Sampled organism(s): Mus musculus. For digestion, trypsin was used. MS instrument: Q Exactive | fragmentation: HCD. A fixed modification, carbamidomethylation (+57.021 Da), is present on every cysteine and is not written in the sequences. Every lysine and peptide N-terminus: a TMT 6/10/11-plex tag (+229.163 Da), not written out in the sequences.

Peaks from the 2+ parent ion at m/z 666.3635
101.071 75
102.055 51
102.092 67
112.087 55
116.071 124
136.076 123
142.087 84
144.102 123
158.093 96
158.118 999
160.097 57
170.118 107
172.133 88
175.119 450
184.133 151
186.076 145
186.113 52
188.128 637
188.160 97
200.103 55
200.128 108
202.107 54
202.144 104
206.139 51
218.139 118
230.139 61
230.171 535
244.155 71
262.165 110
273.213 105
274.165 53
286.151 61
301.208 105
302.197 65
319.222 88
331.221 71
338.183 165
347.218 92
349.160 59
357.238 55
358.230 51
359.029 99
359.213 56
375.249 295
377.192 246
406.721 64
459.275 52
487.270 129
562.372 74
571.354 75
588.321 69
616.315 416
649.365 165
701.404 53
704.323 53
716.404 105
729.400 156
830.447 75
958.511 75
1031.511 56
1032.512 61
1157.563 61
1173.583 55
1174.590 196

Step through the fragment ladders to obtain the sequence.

Charge 2+ and m/z 666.3635 put the neutral mass of the precursor at 1330.712 Da.

Reading from the C-terminal end, the y series starts at water plus a proton (19.018):
y1 175.119: +156.101 = R
y 716.404: +541.285 = residues left unassigned
y 1031.511: +315.107 = perhaps E + W (order unknown)
Beyond the last y ion, up to the whole peptide (MH+): 300.21 = A with the terminal +229.16

b-ion series, N-terminus onward, starting at 1.007 (a proton):
b1 301.208: +300.201 = A with the terminal +229.16
b2 358.230: +57.022 = G
b3 487.270: +129.040 = E
b4 616.315: +129.045 = E
b5 729.400: +113.085 = L/I
b6 830.447: +101.047 = T
b7 958.511: +128.064 = Q
Beyond the last b ion, up to the whole peptide (MH+, less water): 355.20 = residues left unassigned

b 958.511 plus y 175.119 differs from the neutral mass plus two protons by 199.10 = perhaps A + Q (order unknown)

From these steps alone: AGEELTQ[gap 199.10]R. Read L as L or I.

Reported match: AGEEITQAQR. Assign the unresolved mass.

AQ weighs 199.096, for the gap of 199.10.
Peptide mass: 1330.704 Da (calculated).

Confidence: 99%
Labelled peaks:
175.119: y1
716.404: y6
1031.511: y9
301.208: b1
358.230: b2
487.270: b3
616.315: b4
729.400: b5
830.447: b6
958.511: b7
158.093: y1-NH3
286.151: y2-NH3
273.213: a1
459.275: a3
588.321: a4
701.404: a5
101.071: imm(Q)
102.055: imm(E)
112.087: imm(R-NH3)
230.171: tag ion
1032.512: y9 isotope